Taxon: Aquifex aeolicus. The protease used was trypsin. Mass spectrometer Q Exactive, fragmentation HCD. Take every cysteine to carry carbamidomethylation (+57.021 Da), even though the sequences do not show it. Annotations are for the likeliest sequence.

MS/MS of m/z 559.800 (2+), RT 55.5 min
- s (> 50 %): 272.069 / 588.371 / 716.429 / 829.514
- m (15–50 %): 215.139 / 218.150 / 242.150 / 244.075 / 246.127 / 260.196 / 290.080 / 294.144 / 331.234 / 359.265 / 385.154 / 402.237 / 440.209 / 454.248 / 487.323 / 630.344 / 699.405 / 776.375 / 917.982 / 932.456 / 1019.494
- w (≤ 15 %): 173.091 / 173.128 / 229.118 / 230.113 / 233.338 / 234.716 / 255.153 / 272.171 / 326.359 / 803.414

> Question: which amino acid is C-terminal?
Lysine (K).

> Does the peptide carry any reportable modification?
None to report.

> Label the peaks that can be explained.
260.196 (y2); 359.265 (y3); 487.323 (y4); 588.371 (y5); 716.429 (y6); 829.514 (y7); 290.080 (b2); 699.405 (y6-NH3); 272.069 (b2-H2O); 385.154 (b3-H2O); 230.113 (int QT); 242.150 (int LQ)

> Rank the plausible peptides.
ECLQTQVLK - 99%